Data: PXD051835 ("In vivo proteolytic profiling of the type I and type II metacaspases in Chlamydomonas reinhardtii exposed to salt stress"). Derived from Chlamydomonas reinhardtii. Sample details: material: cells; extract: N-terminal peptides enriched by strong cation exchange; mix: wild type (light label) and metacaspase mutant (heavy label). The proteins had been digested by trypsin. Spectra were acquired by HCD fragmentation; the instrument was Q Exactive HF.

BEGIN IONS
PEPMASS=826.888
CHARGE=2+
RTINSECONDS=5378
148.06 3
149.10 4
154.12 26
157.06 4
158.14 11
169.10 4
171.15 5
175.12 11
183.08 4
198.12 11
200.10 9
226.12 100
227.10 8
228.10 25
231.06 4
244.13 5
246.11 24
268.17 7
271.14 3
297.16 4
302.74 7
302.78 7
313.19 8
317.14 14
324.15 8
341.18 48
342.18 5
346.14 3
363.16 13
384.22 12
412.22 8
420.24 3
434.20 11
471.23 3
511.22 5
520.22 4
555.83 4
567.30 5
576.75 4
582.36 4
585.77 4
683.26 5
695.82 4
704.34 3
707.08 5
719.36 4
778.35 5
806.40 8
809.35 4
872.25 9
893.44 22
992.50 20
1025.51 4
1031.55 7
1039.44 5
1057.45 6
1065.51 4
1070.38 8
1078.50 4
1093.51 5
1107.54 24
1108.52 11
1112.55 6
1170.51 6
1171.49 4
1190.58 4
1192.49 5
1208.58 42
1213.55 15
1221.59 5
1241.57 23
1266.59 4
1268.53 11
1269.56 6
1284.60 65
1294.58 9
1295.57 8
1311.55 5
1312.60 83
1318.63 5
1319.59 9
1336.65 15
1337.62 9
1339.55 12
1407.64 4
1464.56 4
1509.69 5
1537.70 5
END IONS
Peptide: no reliable match